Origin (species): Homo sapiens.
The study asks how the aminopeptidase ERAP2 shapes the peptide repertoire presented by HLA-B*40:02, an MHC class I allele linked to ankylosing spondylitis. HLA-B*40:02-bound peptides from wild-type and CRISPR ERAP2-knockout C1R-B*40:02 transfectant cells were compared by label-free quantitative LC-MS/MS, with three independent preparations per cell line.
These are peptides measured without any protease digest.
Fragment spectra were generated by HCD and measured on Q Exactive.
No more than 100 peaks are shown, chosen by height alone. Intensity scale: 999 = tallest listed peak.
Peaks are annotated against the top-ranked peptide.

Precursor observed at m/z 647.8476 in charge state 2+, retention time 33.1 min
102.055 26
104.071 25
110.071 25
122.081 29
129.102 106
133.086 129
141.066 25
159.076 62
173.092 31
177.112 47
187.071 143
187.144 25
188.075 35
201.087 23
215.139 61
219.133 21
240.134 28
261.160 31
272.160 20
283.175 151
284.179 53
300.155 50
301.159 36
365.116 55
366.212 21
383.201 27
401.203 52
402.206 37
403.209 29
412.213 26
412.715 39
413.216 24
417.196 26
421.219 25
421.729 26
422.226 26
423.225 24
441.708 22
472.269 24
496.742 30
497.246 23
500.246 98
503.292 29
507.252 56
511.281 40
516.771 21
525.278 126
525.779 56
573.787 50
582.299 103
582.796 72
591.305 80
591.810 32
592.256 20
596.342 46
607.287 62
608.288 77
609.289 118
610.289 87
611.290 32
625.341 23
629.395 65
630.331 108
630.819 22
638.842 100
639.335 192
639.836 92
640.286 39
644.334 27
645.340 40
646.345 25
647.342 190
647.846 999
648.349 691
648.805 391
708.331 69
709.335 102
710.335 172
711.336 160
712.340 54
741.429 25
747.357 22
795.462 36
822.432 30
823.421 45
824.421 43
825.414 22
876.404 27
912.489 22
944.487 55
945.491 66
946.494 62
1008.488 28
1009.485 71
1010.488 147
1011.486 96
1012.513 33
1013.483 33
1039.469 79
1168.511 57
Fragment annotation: 102.055 = imm(E); 110.071 = imm(H); 383.201 = y3; 500.246 = b4; 516.771 = b9-NH3²⁺; 525.278 = b9²⁺; 525.779 = b9²⁺ M+1; 573.787 = b10-NH3²⁺; 582.299 = b10²⁺; 582.796 = b10²⁺ M+1; 638.842 = precursor-H2O²⁺; 639.335 = precursor-NH3²⁺; 639.836 = precursor-NH3²⁺ M+1; 647.846 = precursor²⁺; 648.349 = precursor²⁺ M+1; 741.429 = b6; 912.489 = b8
Suggested sequence: REVDLKNGHNL
How sure: secure
Calculated mass: 1293.6789 Da; Error: +1.3 ppm; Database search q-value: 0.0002; From protein: Histone-lysine N-methyltransferase, H3 lysine-79 specific (DOT1L, Q8TEK3); Residues: 1416-1426; Precursor neutral mass: 1293.681 Da